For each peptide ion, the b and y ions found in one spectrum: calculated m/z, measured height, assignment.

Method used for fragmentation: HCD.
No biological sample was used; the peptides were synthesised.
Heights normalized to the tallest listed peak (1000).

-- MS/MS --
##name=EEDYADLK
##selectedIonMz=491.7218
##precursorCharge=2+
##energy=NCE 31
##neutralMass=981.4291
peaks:
* (147.113 406) = y1
* (259.092 44) = b2
* (260.197 1000) = y2
* (305.166 44) = y5(2+)
* (362.679 12) = y6(2+)
* (374.119 16) = b3
* (375.224 426) = y3
* (446.261 829) = y4
* (609.324 422) = y5
* (724.351 648) = y6
* (853.394 58) = y7

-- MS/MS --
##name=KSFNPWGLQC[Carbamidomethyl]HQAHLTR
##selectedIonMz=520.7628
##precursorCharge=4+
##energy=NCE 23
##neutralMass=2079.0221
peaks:
* (175.119 22) = y1
* (276.167 18) = y2
* (341.503 11) = y8(3+)
* (363.203 10) = b3
* (363.206 10) = y6(2+)
* (380.692 78) = b6(2+)
* (384.189 27) = y9(3+)
* (389.251 17) = y3
* (409.203 30) = b7(2+)
* (421.884 46) = y10(3+)
* (431.736 36) = y7(2+)
* (440.891 72) = y11(3+)
* (465.745 11) = b8(2+)
* (477.246 84) = b4
* (502.918 17) = y12(3+)
* (511.751 208) = y8(2+)
* (526.310 15) = y4
* (529.775 12) = b9(2+)
* (535.269 303) = y13(3+)
* (564.600 13) = b14(3+)
* (573.283 31) = y14(3+)
* (574.298 136) = b5
* (575.780 186) = y9(2+)
* (622.306 16) = y15(3+)
* (632.322 141) = y10(2+)
* (660.833 1000) = y11(2+)
* (753.873 69) = y12(2+)
* (760.378 14) = b6
* (802.399 87) = y13(2+)
* (817.399 89) = b7
* (859.421 22) = y14(2+)

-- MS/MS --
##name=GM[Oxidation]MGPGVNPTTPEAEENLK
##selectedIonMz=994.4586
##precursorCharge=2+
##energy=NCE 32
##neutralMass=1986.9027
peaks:
* (147.113 91) = y1
* (205.064 110) = b2
* (260.197 76) = y2
* (336.105 60) = b3
* (374.240 120) = y3
* (503.282 172) = y4
* (547.200 63) = b6
* (632.325 161) = y5
* (646.269 176) = b7
* (703.362 158) = y6
* (760.312 78) = b8
* (798.399 144) = y15(2+)
* (826.910 62) = y16(2+)
* (929.457 968) = y8
* (1030.505 214) = y9
* (1131.553 122) = y10
* (1228.606 1000) = y11
* (1342.649 490) = y12
* (1498.738 53) = y14
* (1595.791 83) = y15

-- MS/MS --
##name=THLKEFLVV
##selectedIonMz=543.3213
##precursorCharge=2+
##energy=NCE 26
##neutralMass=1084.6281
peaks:
* (118.086 152) = y1
* (217.155 448) = y2
* (239.114 478) = b2
* (330.239 13) = y3
* (352.198 159) = b3
* (378.706 45) = b6(2+)
* (435.248 595) = b7(2+)
* (480.293 36) = b4
* (484.782 1000) = b8(2+)
* (492.797 140) = y8(2+)
* (609.336 84) = b5
* (734.445 91) = y6
* (756.404 179) = b6
* (847.529 304) = y7
* (869.488 898) = b7
* (968.556 284) = b8

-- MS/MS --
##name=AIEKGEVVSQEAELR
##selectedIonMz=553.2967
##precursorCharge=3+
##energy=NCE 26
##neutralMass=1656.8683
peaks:
* (175.119 74) = y1
* (185.128 117) = b2
* (244.645 9) = y4(2+)
* (288.203 188) = y2
* (309.166 9) = y5(2+)
* (314.171 21) = b3
* (373.196 71) = y6(2+)
* (413.737 102) = b8(2+)
* (416.712 210) = y7(2+)
* (442.266 16) = b4
* (457.253 119) = b9(2+)
* (466.246 41) = y8(2+)
* (488.283 641) = y4
* (499.287 11) = b5
* (521.282 18) = b10(2+)
* (585.804 72) = b11(2+)
* (617.325 854) = y5
* (628.330 179) = b6
* (672.859 29) = y12(2+)
* (685.844 9) = b13(2+)
* (727.398 1000) = b7
* (737.381 164) = y13(2+)
* (745.384 331) = y6
* (793.923 11) = y14(2+)
* (826.467 505) = b8
* (832.416 706) = y7
* (913.499 89) = b9
* (931.484 43) = y8
* (1041.557 32) = b10
* (1216.617 7) = y11

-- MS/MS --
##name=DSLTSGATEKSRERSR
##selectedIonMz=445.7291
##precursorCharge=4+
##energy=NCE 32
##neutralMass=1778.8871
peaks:
* (175.119 73) = y1
* (203.066 188) = b2
* (209.630 18) = y3(2+)
* (262.151 19) = y2
* (306.846 12) = y7(3+)
* (316.150 18) = b3
* (349.860 9) = y8(3+)
* (383.543 30) = y9(3+)
* (395.718 21) = y6(2+)
* (407.222 72) = y10(3+)
* (417.198 24) = b4
* (418.252 11) = y3
* (426.229 356) = y11(3+)
* (455.239 878) = y12(3+)
* (459.765 82) = y7(2+)
* (488.922 1000) = y13(3+)
* (524.286 60) = y8(2+)
* (526.617 128) = y14(3+)
* (547.295 13) = y4
* (555.627 18) = y15(3+)
* (574.810 149) = y9(2+)
* (610.329 99) = y10(2+)
* (638.839 509) = y11(2+)
* (682.355 586) = y12(2+)
* (732.879 239) = y13(2+)

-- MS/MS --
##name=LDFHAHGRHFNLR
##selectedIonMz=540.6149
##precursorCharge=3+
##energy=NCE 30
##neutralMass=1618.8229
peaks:
* (175.119 114) = y1
* (229.118 114) = b2
* (421.741 21) = y6(2+)
* (450.252 141) = y7(2+)
* (467.736 69) = b8(2+)
* (513.246 28) = b4
* (518.781 412) = y8(2+)
* (549.314 21) = y4
* (554.300 1000) = y9(2+)
* (584.283 34) = b5
* (622.829 544) = y10(2+)
* (686.373 86) = y5
* (696.363 456) = y11(2+)
* (721.342 21) = b6
* (723.363 35) = b12(2+)
* (753.877 439) = y12(2+)

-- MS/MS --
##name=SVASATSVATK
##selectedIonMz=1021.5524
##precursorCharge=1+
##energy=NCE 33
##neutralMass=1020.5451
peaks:
* (147.113 121) = y1
* (187.108 270) = b2
* (248.160 311) = y2
* (258.145 335) = b3
* (319.198 778) = y3
* (345.177 332) = b4
* (416.214 280) = b5
* (418.266 588) = y4
* (505.298 1000) = y5
* (517.262 543) = b6
* (604.294 247) = b7
* (606.346 805) = y6
* (677.383 363) = y7
* (703.362 133) = b8
* (764.415 520) = y8
* (774.399 150) = b9
* (835.452 475) = y9
* (875.447 86) = b10
* (934.520 59) = y10

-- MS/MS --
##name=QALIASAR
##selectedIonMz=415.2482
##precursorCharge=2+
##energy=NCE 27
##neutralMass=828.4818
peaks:
* (175.119 56) = y1
* (200.103 109) = b2
* (246.156 26) = y2
* (259.158 35) = y5(2+)
* (313.187 96) = b3
* (315.700 9) = y6(2+)
* (333.188 193) = y3
* (404.225 1000) = y4
* (426.271 3) = b4
* (517.309 486) = y5
* (630.393 473) = y6
* (655.377 2) = b7
* (701.430 80) = y7

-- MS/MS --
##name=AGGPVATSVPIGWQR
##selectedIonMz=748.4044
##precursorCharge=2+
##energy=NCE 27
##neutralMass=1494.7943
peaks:
* (175.119 63) = y1
* (283.140 43) = b4
* (303.178 59) = y2
* (382.208 193) = b5
* (453.246 208) = b6
* (489.257 23) = y3
* (546.278 76) = y4
* (554.293 50) = b7
* (641.325 32) = b8
* (655.864 76) = y12(2+)
* (659.362 18) = y5
* (684.375 32) = y13(2+)
* (740.394 64) = b9
* (756.415 1000) = y6
* (855.484 179) = y7
* (942.516 408) = y8
* (1043.563 724) = y9
* (1114.600 433) = y10
* (1213.669 47) = y11

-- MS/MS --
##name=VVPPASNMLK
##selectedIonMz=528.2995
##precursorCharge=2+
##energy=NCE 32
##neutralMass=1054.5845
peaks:
* (147.113 44) = y1
* (199.144 62) = b2
* (260.197 10) = y2
* (380.705 163) = y7(2+)
* (429.231 1000) = y8(2+)
* (505.280 3) = y4
* (592.312 16) = y5
* (663.349 32) = y6
* (760.402 198) = y7
* (857.455 201) = y8

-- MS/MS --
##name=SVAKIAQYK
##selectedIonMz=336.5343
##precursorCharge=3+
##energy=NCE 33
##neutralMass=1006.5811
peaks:
* (147.113 418) = y1
* (187.108 200) = b2
* (258.145 25) = b3
* (310.176 991) = y2
* (375.729 185) = y6(2+)
* (411.248 71) = y7(2+)
* (438.235 221) = y3
* (460.782 9) = y8(2+)
* (499.324 24) = b5
* (509.272 917) = y4
* (622.356 1000) = y5
* (750.451 111) = y6
* (821.488 47) = y7

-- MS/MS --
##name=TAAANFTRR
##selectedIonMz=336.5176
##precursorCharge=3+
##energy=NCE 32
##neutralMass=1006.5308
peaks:
* (173.092 223) = b2
* (175.119 792) = y1
* (216.638 21) = y3(2+)
* (290.172 96) = y4(2+)
* (347.193 128) = y5(2+)
* (382.712 408) = y6(2+)
* (418.230 1000) = y7(2+)
* (432.268 77) = y3
* (453.749 455) = y8(2+)
* (579.336 72) = y4
* (693.379 65) = y5
* (764.416 40) = y6

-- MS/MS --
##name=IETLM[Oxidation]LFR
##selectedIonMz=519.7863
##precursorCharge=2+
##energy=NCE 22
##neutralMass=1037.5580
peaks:
* (175.119 56) = y1
* (243.134 623) = b2
* (322.187 76) = y2
* (344.182 105) = b3
* (398.723 123) = y6(2+)
* (435.271 68) = y3
* (457.266 21) = b4
* (463.244 35) = y7(2+)
* (582.307 162) = y4
* (604.301 27) = b5
* (695.391 135) = y5
* (717.385 28) = b6
* (796.439 1000) = y6
* (864.454 16) = b7
* (925.481 198) = y7